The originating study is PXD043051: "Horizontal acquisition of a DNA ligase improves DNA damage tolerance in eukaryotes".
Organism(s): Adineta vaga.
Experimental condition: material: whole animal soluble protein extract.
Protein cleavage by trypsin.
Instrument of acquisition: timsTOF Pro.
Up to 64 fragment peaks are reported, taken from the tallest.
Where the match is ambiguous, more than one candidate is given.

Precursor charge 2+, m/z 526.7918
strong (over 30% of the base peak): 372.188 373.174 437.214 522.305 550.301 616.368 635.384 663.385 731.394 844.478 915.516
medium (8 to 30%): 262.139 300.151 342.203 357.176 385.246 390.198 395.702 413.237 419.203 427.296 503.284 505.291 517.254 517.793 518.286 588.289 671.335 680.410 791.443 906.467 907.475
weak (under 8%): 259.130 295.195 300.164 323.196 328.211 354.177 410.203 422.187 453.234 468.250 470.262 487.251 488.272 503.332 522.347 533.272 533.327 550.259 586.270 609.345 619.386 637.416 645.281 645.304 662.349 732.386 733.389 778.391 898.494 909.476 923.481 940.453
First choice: HAIDLIQDK
Conf.: confident, 99%
Modifications: none
Calculated mass: 1051.5662 Da
Mass error: +2.7 ppm
Backbone bonds with an ion: 8 of 8
Precursor neutral mass: 1051.569 Da
Residues the ladder does not order: none
Explained peaks: y2 262.139, y3 390.198, y4 503.284, y5 616.368, y6 731.394, y7 844.478, y8 915.516, b4 437.214, b5 550.301, b6 663.385, b7 791.443, b8 906.467, y3-H2O 372.188, y3-NH3 373.174, y8-NH3 898.494, b4-H2O 419.203, a5 522.305, a6 635.384, IDL internal 342.203, IQD internal 357.176, AIDL internal 413.237, DLIQ internal 470.262